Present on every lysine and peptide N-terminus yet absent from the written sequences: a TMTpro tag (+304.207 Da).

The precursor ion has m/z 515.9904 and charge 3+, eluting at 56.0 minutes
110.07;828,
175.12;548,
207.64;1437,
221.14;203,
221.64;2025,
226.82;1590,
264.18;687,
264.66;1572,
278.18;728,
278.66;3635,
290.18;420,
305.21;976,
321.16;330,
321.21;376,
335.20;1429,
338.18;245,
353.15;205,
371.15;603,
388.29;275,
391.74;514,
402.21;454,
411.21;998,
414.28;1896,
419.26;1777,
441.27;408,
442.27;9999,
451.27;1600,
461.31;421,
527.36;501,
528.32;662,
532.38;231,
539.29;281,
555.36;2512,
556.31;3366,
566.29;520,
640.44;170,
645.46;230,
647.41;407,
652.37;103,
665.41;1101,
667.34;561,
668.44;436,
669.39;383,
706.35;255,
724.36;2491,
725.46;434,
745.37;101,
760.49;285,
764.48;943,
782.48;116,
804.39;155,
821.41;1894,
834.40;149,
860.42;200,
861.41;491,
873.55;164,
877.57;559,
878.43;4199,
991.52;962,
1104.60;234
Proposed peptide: NHLIVKDV (prob. 0.98)
Formula: C58[13C]14H122N14[15N]4O18; Precursor error: -2.7 ppm; Protein: TPM domain-containing protein (Bd1209, Q6MNN5); Protein positions: 208-215; Stretches of unproven order: K6-V8
Ions assigned:
110.07  Imm-H
278.66  b2++
305.21  tag ion
335.20  b3++
391.74  b4++
419.26  b1
528.32  a2
539.29  b2-NH3
555.36  y7-H2O++
556.31  b2
645.46  internal IVK
647.41  y3-H2O
652.37  b3-NH3
665.41  y3
669.39  b3
760.49  internal IVKD
764.48  y4
782.48  b4
877.57  y5
Apparently also in the isolation window: HLLGPGTDIYR, charge 3, m/z 515.96; its peaks: y1 175.12, y2 338.18, y3 451.27, y4 566.29, y5 667.34, b3 668.44, y6 724.36, b4 725.46, y7 821.41, y8 878.43, y9 991.52, y10 1104.60

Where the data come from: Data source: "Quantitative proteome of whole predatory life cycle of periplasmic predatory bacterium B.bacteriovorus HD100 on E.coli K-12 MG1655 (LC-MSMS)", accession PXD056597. The specimen is from Bdellovibrio bacteriovorus HD100. Recorded for this sample: strain: HD100 and K-12 MG1655; material: cell pellet; genotype: wild type; medium: Ca/HEPES buffer. Protein cleavage by trypsin. The peptides were measured on Orbitrap Fusion Lumos.